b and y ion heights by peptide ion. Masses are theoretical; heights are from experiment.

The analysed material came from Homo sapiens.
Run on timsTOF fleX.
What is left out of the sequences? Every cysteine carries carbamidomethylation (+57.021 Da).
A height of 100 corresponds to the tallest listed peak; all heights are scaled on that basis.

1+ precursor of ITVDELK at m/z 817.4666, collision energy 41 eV
- 260.197, 48 = y2+
- 314.207, 12 = b3+
- 389.239, 60 = y3+
- 429.234, 41 = b4+
- 504.266, 100 = y4+
- 558.277, 51 = b5+
- 603.335, 46 = y5+
- 671.361, 42 = b6+
- 704.383, 39 = y6+

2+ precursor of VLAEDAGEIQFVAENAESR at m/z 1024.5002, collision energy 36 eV
- 576.274, 61 = y5+
- 705.316, 69 = y6+
- 776.353, 59 = y7+
- 785.368, 88 = b8+
- 875.422, 93 = y8+
- 1022.490, 63 = y9+
- 1026.510, 100 = b10+
- 1150.549, 87 = y10+
- 1272.647, 68 = b12+

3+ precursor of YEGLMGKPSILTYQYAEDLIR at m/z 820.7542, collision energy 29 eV
- 463.219, 50 = b4+
- 516.314, 26 = y4+
- 538.776, 61 = b10++
- 585.793, 71 = y9++
- 594.259, 16 = b5+
- 595.318, 58 = b11++
- 636.317, 58 = y10++
- 645.357, 47 = y5+
- 651.281, 57 = b6+
- 716.394, 46 = y6+
- 872.934, 100 = b15++
- 879.457, 43 = y7+
- 908.453, 38 = b16++
- 999.522, 50 = y17++
- 1007.516, 34 = y8+
- 1076.544, 42 = b10+
- 1087.030, 51 = b19++
- 1189.629, 14 = b11+
- 1290.676, 8 = b12+